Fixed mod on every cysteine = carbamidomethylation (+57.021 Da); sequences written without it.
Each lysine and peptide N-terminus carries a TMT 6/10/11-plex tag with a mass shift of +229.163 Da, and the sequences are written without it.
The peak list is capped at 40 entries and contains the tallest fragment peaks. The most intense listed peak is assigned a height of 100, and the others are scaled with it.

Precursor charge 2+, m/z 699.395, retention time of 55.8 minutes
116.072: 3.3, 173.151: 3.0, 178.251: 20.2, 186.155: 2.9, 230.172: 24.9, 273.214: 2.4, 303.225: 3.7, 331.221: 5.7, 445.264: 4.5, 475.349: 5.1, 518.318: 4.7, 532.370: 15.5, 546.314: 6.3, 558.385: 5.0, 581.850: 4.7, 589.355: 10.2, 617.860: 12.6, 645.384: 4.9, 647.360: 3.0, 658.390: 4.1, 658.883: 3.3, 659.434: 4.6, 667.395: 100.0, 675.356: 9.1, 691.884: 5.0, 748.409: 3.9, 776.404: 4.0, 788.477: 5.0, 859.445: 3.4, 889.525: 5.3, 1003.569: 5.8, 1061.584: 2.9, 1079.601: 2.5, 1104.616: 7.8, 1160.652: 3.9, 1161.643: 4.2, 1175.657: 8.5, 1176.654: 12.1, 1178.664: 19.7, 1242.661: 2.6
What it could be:
  TNTETM(ox)KV | 0.90
Molecular formula: C53[13C]8H106N12[15N]2O20S
Explained intensity: 57%
Cleavages seen: 6 of 7
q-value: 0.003
Source protein: nitrite reductase (cytochrome; ammonia-forming) (Dhaf_4234, B8FUH1)
Location: 417-424
Organism: Desulfitobacterium hafniense
Precursor neutral mass: 1396.775 Da
Termini: one end was not made by the enzyme
Stretches of unproven order: K7-V8
Fragment ions:
116.072: 3.3 [unassigned], 173.151: 3.0 [unassigned], 178.251: 20.2 [unassigned], 186.155: 2.9 [unassigned], 230.172: 24.9 [intact tag], 273.214: 2.4 [unassigned], 303.225: 3.7 [a1], 331.221: 5.7 [b1], 445.264: 4.5 [b2], 475.349: 5.1 [y2], 518.318: 4.7 [a3], 532.370: 15.5 [unassigned], 546.314: 6.3 [b3], 558.385: 5.0 [y3-CH4SO], 581.850: 4.7 [unassigned], 589.355: 10.2 [unassigned], 617.860: 12.6 [unassigned], 645.384: 4.9 [unassigned], 647.360: 3.0 [a4], 658.390: 4.1 [unassigned], 658.883: 3.3 [unassigned], 659.434: 4.6 [y4-CH4SO], 667.395: 100.0 [p-CH4SO^2+], 675.356: 9.1 [b4], 691.884: 5.0 [unassigned], 748.409: 3.9 [a5], 776.404: 4.0 [b5], 788.477: 5.0 [y5-CH4SO], 859.445: 3.4 [b6-CH4SO], 889.525: 5.3 [y6-CH4SO], 1003.569: 5.8 [y7-CH4SO], 1061.584: 2.9 [unassigned], 1079.601: 2.5 [unassigned], 1104.616: 7.8 [unassigned], 1160.652: 3.9 [unassigned], 1161.643: 4.2 [unassigned], 1175.657: 8.5 [unassigned], 1176.654: 12.1 [unassigned], 1178.664: 19.7 [unassigned], 1242.661: 2.6 [unassigned]

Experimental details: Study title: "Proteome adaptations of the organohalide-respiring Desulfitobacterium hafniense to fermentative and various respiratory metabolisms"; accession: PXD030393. The origin of the sample is Desulfitobacterium hafniense DCB-2. The sample: strain: DCB-2; material: cells; extract: OFF-Gel peptide fraction; fraction: 06. Peptides were produced with trypsin as the protease. Tandem mass spectra were obtained on Orbitrap Fusion Lumos by means of HCD fragmentation.